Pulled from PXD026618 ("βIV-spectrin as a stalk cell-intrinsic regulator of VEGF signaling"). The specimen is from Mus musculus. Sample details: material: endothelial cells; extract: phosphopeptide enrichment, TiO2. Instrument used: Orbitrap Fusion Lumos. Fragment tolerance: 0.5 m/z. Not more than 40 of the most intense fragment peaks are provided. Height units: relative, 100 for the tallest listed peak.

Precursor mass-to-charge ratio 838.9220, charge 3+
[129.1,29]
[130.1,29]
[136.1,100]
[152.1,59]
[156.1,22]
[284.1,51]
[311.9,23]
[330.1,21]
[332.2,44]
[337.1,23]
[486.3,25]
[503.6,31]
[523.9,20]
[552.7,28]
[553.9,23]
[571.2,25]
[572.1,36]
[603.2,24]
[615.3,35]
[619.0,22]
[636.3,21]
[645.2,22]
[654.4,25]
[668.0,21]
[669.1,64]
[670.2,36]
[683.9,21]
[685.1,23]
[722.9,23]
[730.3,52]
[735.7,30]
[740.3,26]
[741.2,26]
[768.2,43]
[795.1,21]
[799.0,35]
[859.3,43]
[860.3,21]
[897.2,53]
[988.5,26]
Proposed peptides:
1. DDRS(ph)DVES(ph)S(ph)S(ph)EEEDETTHK [0.99]
Mods: phosphorylation on S4, phosphorylation on S8, phosphorylation on S9 and phosphorylation on S10; Formula: C84H135N25O56P4; Explained intensity: 39%; Bonds covered: 9 of 18; Protein: Ceramide synthase 5 (Cers5, Q9D6K9); Position in protein: 347-365; Organism: Mus musculus; Precursor neutral mass: 2513.744 Da
Peak identities:
y1-H2O+	129.1
y2+	284.1
y4+	486.3
b5-H3PO4+	571.2
y5+	615.3
b5+	669.1
b5+ isotope	670.2
y6+	730.3
b6+	768.2
y7+	859.3
y7+ isotope	860.3
b7+	897.2
y8+	988.5